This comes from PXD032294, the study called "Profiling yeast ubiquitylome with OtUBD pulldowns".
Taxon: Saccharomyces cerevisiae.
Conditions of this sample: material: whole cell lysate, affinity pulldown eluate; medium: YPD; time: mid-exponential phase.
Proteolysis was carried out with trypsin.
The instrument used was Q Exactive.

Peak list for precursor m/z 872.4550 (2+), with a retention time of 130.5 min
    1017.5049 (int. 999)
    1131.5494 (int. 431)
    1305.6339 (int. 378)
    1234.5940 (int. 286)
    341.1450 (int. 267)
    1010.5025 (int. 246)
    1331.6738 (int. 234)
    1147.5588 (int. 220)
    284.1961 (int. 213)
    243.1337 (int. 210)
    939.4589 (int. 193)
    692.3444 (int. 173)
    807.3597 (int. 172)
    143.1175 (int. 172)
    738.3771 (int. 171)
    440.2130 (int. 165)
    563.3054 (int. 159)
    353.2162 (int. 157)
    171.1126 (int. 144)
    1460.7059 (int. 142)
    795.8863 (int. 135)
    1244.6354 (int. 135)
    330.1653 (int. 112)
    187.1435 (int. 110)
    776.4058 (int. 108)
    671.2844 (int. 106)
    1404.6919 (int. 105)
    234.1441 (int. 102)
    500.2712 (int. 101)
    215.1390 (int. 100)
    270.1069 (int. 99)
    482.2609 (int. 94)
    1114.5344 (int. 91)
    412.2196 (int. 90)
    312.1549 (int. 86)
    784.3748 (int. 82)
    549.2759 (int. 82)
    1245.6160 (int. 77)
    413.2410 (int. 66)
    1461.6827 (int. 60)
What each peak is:
234.1441 → y(2) +SK
563.3054 → y(5) +TDL
692.3444 → y(6) +E
1017.5049 → y(9) +PID
1131.5494 → y(10) +N
1244.6354 → y(11) +L
1331.6738 → y(12) +S
1460.7059 → y(13) +E
171.1126 → b(2) +GI
284.1961 → b(3) +I
413.2410 → b(4) +E
500.2712 → b(5) +S
482.2609 → b(5)-H2O
143.1175 → a(2)
215.1390 → internal IE-CO
243.1337 → internal IE
312.1549 → internal IES-H2O
330.1653 → internal IES
412.2196 → internal SLNP
440.2130 → internal NPID
671.2844 → internal PIDETD
Proposed peptide: GIIESLNPIDETDLSK, almost certain
Chemical formula: C75H126N18O29
Theoretical neutral mass: 1742.8938 Da
Mass error: +0.9 ppm
Neutral mass: 1742.895 Da
Residues whose order the peaks leave open: G1-I2, P8-D10, T12-L14, S15-K16